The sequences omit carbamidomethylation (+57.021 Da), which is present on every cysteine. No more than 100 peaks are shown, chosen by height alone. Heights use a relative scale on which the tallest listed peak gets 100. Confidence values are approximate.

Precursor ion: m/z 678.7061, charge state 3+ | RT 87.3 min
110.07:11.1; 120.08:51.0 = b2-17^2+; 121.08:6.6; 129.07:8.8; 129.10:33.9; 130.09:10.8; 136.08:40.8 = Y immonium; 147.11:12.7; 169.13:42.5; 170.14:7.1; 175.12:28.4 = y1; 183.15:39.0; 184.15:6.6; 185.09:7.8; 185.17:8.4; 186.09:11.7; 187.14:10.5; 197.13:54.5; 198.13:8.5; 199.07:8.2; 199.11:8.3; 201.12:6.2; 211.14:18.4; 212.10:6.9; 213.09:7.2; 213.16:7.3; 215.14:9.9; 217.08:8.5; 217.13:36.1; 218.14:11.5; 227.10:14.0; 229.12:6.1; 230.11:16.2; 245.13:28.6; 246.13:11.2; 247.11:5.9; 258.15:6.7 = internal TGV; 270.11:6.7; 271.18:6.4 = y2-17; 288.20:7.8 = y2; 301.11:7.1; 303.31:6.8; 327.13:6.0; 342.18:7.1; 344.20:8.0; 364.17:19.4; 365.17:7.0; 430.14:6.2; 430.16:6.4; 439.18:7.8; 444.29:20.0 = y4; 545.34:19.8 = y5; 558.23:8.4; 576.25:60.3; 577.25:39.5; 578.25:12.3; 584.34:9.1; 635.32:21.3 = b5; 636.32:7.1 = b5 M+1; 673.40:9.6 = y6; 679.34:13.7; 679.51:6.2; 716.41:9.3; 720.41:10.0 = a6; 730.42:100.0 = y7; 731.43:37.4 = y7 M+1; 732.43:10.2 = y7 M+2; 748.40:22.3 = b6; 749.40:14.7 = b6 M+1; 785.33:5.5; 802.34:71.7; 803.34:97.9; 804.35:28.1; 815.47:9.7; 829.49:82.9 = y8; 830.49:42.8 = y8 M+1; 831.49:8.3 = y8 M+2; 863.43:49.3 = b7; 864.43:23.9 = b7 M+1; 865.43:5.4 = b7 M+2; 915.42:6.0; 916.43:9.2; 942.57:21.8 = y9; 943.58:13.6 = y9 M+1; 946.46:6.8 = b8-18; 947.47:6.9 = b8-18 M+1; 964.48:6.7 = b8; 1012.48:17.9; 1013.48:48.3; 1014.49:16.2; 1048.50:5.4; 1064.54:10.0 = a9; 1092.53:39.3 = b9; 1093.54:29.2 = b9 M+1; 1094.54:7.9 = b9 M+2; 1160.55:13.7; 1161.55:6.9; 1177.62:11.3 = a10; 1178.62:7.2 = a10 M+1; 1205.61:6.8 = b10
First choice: VRDTYLDTQIVGQTGVIR
Match probability: 0.99
Other possibilities: -
Chemical formula: C88H148N26O29
Calculated monoisotopic mass: 2033.0906 Da
Error: +2.9 ppm
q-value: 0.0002
Source protein: Transcription elongation factor SPT5 (Supt5h, O55201)
Location: 982-999
Protein's organism: Mus musculus
Probable co-eluting peptide: VPFPIPEPDGCK (2+, m/z 678.33): y1 147.11, b2 197.13, b3 344.20, y3 364.17, y5 576.25, y7 802.34, y8 915.42, y9 1012.48

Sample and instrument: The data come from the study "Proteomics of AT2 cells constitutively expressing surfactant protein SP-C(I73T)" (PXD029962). The sample derives from Mus musculus. The sample: strain: C57BL/6J; material: isolated lung alveolar type 2 cells; genotype: Sftpc I73T knock-in with Emc3 deletion in AT2 cells (I73T/CreERT;Emc3 flox/flox). The proteins were cleaved with trypsin. The fragmentation method was HCD, and the measurements were made on Q Exactive HF.